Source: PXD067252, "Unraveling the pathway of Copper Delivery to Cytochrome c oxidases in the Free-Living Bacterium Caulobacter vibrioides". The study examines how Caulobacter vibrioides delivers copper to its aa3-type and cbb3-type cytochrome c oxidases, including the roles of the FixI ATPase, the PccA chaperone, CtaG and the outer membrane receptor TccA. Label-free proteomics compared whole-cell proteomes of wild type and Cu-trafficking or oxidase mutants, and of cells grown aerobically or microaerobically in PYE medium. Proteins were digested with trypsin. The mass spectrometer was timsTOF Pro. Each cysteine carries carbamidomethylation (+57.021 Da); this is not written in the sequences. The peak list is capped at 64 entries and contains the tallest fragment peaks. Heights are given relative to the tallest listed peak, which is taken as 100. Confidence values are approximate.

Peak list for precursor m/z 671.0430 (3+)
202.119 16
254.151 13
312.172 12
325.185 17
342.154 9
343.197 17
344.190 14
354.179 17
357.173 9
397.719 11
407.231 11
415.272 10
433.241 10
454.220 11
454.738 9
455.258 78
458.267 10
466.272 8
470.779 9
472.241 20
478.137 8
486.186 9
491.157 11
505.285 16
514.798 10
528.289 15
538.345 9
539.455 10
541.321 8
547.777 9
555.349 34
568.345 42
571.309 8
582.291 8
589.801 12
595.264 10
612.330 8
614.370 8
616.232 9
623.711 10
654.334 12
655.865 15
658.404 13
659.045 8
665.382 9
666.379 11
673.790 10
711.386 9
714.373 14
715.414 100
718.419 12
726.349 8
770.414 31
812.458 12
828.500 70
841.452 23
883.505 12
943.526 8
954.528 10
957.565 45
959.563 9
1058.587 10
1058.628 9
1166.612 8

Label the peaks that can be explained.
455.258 (y4); 568.345 (y5 +L); 715.414 (y6 +F); 828.500 (y7 +I); 343.197 (b4); 555.349 (b6 +IV); 812.458 (b8 +EQ); 883.505 (b9 +A); 954.528 (b10 +A); 655.865 (y12-NH3 2+); 254.151 (b3-H2O); 325.185 (b4-H2O); 666.379 (b7-H2O); 1166.612 (b12-NH3); 665.382 (precursor-NH3 3+)

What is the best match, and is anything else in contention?
IASAIVEQAATQIFLPNPK
Confidence in the match: 0.99

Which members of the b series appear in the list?
b4, b6, b8, b9 and b10.

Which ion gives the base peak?
Ion: y6. m/z: 715.414. Corresponds to the last 6 residues (FLPNPK), charge 1+.

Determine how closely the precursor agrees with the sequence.
The theoretical value, m/z 671.0456, yields a relative error of -3.9 ppm.